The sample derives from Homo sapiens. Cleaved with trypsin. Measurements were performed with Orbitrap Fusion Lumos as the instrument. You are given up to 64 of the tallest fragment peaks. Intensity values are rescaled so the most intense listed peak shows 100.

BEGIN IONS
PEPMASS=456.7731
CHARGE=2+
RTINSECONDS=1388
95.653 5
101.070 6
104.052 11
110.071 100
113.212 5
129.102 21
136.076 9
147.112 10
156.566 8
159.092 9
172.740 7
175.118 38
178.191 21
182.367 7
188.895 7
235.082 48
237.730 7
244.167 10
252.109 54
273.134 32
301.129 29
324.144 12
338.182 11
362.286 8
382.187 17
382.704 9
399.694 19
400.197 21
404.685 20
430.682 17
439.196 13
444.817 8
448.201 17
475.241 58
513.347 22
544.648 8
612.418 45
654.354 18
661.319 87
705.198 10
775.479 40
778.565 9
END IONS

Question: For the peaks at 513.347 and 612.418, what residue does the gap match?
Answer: The residue matching the gap of 99.071 is valine (V), residue mass 99.068.

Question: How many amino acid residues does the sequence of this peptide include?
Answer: 7 residues long.

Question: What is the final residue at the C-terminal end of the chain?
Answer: The residue is arginine (R).

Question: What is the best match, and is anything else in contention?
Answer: HYVPIKR - very likely, 95%

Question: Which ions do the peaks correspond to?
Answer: 175.118 y1, 513.347 y4, 612.418 y5, 775.479 y6, 301.129 b2, 400.197 b3, 382.187 b3-H2O, 273.134 a2, 110.071 imm H, 136.076 imm Y

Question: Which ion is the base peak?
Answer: At m/z 110.071 the ion is imm H, which denotes the immonium ion of histidine.

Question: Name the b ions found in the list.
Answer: b2 and b3.

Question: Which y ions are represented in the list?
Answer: y1, y4, y5 and y6.

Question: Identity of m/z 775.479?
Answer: The signal at m/z 775.479 corresponds to y6, namely the last 6 residues (YVPIKR), charge 1+.